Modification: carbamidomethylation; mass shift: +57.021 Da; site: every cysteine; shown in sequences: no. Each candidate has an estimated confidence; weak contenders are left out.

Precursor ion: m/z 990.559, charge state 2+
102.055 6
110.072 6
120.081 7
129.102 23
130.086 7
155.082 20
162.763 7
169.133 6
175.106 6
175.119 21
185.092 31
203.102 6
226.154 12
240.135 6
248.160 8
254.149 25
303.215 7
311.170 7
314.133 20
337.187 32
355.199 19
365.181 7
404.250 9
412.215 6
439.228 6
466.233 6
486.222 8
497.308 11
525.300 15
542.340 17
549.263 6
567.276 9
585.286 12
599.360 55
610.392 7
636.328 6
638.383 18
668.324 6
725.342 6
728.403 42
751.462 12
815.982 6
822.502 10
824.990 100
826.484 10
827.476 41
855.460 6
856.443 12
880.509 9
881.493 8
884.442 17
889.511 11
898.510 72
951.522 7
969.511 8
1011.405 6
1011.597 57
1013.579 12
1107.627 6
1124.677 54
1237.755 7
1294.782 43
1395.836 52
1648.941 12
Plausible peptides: {"TTEPGVTGLLLAVEGPAAKR": "high"}
Cleavages seen: 15 of 19; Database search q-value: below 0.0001; Source protein: Protein RRP5 homolog (PDCD11, Q14690); Residues: 982-1001; Species: Homo sapiens
Fragment matches:
  102.055 immonium E
  155.082 internal-PG
  175.106 a2
  175.119 y1
  185.092 b2-H2O
  203.102 b2
  240.135 internal-PAA
  254.149 internal-PGV
  303.215 y2
  314.133 b3-H2O
  355.199 internal-PGVT
  486.222 b5
  525.300 internal-PGVTGL
  542.340 y5
  567.276 b6-H2O
  585.286 b6
  599.360 y6
  668.324 b7-H2O
  725.342 b8-H2O
  728.403 y7
  815.982 y17-H2O^2
  824.990 y17^2
  827.476 y8
  856.443 b9
  880.509 y9-H2O
  881.493 y9-NH3
  889.511 y18^2
  898.510 y9
  951.522 b10-H2O
  1011.597 y10
  1124.677 y11
  1237.755 y12
  1294.782 y13
  1395.836 y14

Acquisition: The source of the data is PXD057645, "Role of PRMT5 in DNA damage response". The biological material was derived from Homo sapiens. Experimental condition: treatment: untreated. The enzyme used for digestion was trypsin. Measured on Orbitrap Exploris 240 (HCD).